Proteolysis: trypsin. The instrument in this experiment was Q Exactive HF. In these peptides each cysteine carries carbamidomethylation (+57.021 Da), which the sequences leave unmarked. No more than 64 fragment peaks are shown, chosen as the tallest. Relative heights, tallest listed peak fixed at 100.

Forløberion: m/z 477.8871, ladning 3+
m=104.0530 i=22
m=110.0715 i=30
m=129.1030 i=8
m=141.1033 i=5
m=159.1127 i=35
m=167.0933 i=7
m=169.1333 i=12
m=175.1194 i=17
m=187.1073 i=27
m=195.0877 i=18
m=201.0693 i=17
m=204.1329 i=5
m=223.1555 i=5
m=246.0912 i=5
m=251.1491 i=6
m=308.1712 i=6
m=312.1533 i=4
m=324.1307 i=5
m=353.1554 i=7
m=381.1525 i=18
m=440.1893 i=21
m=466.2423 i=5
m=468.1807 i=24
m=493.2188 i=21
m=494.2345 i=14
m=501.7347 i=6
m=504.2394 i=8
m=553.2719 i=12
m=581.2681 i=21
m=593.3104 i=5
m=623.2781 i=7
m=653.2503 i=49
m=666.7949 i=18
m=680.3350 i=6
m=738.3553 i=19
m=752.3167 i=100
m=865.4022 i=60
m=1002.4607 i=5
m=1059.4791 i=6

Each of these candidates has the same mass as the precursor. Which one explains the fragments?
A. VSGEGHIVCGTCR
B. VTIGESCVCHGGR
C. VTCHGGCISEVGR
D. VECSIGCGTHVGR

Which one? A, VSGEGHIVCGTCR.

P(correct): 0.99
Labelled peaks: {"imm H": 110.0715, "a2": 159.1127, "int GH-CO": 167.0933, "y1": 175.1194, "b2": 187.1073, "int GH": 195.0877, "int HI-CO": 223.1555, "int HI": 251.1491, "int GHI": 308.1712, "int EGH": 324.1307, "int GEGH": 381.1525, "y4": 493.2188, "y8^2": 501.7347, "y11^2": 623.2781, "y5": 653.2503, "y12^2": 666.7949, "b7": 680.3350, "y6": 752.3167, "y7": 865.4022, "y8": 1002.4607, "y9": 1059.4791}